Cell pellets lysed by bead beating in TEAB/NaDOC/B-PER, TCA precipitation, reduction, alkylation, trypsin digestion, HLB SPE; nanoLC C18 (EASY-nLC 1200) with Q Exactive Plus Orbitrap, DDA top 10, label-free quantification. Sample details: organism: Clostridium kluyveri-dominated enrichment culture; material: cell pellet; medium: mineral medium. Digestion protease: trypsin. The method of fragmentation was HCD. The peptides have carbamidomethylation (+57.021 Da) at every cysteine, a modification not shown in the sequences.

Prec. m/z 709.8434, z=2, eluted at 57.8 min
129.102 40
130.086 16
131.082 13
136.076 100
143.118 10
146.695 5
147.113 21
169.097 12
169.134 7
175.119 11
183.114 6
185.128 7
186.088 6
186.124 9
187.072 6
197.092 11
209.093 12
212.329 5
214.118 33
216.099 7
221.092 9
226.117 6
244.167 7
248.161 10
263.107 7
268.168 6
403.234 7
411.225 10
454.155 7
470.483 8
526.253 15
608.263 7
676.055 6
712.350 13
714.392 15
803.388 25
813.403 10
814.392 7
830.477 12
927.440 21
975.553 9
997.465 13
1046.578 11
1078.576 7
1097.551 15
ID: SAYGLNTSVDYTK
Estimated confidence: 99%
Mods: none
Bond coverage: 8 of 12
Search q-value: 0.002
Observed mass: 1417.672 Da
Order not fixed by the main ion series: S1-Y3, G4-L5, S8-V9
Fragment ions: y1 +K at 147.11, y2 +T at 248.16, y3 +Y at 411.23, y4 +D at 526.25, y6 +SV at 712.35, y7 +T at 813.40, y8 +N at 927.44, y10 +GL at 1097.55, y1-H2O at 129.10, y1-NH3 at 130.09, a2 at 131.08, NT internal at 216.10, YG internal at 221.09, immonium Y at 136.08